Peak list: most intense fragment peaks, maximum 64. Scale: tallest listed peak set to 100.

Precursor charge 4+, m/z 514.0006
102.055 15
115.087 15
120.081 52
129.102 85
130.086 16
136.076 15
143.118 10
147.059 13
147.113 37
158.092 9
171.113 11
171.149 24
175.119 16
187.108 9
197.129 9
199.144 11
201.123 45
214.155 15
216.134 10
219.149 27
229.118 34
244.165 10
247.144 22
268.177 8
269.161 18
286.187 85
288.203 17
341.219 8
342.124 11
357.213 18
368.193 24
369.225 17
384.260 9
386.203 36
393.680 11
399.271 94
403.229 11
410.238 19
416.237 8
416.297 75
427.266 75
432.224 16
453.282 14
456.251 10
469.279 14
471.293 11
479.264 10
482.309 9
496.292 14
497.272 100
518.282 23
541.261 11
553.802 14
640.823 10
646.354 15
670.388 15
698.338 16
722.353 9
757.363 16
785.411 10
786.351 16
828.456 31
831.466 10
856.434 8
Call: VFANPEDC[+71.0371]AGFGKGENAKK
Confidence: 0.90
Elemental formula: C89H137N25O29S
Calculated mass: 2051.9735 Da
Mass error: -0.1 ppm
Explained intensity: 26%
Bond coverage: 9 of 18
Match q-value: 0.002
Species: Mus musculus
Observed mass: 2051.973 Da
Stretches of unproven order: V1-F2, A3-N4, P5-E6, G10-F11, G12-K13, G14-K18
Ions assigned: y1-18 129.10, immonium F 120.08, y1 147.11, a2 219.15, y10^2 518.28, b2 247.14, b4 432.22, y13^2 698.34, y1-17 130.09, y6 646.35, immonium E 102.06, y11^2 553.80, y15^3 541.26, y12^2 640.82, y8 831.47, y8^2 416.24

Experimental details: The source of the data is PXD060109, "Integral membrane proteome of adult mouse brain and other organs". Source species: Mus musculus. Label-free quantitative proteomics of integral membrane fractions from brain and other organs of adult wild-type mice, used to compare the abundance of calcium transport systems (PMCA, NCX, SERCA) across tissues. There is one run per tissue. Conditions of this sample: genotype: wild type; material: bladder; extract: integral membrane fraction (carbonate-extracted); time: adult. The digest was prepared with trypsin.